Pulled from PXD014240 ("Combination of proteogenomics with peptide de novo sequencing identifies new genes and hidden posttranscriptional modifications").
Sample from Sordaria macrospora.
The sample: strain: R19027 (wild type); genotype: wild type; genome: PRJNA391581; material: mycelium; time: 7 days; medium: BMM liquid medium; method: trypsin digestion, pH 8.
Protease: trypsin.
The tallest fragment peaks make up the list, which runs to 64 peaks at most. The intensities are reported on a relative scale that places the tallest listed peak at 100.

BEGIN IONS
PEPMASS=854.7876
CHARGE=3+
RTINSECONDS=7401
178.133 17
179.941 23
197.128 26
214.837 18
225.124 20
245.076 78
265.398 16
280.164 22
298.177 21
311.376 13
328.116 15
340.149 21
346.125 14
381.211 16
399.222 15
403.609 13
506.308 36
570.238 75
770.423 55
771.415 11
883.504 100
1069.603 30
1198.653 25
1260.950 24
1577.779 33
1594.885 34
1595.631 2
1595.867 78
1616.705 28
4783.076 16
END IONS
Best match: [Gln->pyro-Glu]-QIDETPVTTPVTVESVLTYAFLR [90%]
Matched intensity: 66%
Backbone bonds with an ion: 9 of 22
Protein match: PPM-type phosphatase domain-containing protein (SMACR_07230, A0A8S8ZS67)
Neutral mass: 2561.341 Da
Residues the ladder does not order: Q1-I2, E4-T5, P6-T9, P10-V13, S15-V16, T18-Y19, A20-R23
Fragment annotation: 883.504 is y7 | 245.076 is int DE | 570.238 is b5 | 770.423 is y6 | 506.308 is y4 | 1594.885 is y14 | 1069.603 is y9 | 197.128 is a2 | 1198.653 is y10 | 280.164 is int TPV-H2O | 298.177 is int TPV | 340.149 is b3 | 225.124 is b2 | 328.116 is int DET-H2O | 399.222 is int TPVT | 346.125 is int DET